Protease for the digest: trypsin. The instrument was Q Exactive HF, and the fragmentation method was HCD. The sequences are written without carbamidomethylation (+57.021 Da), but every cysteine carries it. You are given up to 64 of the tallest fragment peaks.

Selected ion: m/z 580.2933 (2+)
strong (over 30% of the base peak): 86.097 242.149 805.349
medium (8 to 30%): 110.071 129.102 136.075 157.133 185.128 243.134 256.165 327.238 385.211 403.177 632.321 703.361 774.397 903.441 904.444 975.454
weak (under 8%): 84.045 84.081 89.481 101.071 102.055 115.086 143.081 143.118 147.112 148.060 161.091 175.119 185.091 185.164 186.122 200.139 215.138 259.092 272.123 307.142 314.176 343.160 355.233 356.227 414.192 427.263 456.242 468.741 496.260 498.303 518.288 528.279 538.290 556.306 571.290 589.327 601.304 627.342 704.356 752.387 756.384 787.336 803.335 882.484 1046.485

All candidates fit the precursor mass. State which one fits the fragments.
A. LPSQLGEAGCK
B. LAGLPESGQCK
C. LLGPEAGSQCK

B; LAGLPESGQCK. The b and y ions that match come to 3 for A, 9 for B and 3 for C.

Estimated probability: 0.99
Fragment matches:
E-H2O immonium 84.045
K-NH3 immonium 84.081
L/I immonium 86.097
Q immonium 101.071
E immonium 102.055
y1-H2O 129.102
y1 147.112
a2 157.133
b2 185.128
b3 242.149
y2 307.142
a4 327.238
b4 355.233
y7(2+) 403.177
parent-H2O(2+) 571.290
y7-H2O 787.336
y7 805.349
y9 975.454
y10 1046.485
Another precursor seems to contribute: AAIEAAGGKIEE, charge 2, m/z 579.80; its peaks: b2 143.081, y1 148.060, b3 256.165, b5 456.242, y6 632.321, y7 703.361, y8 774.397, y9 903.441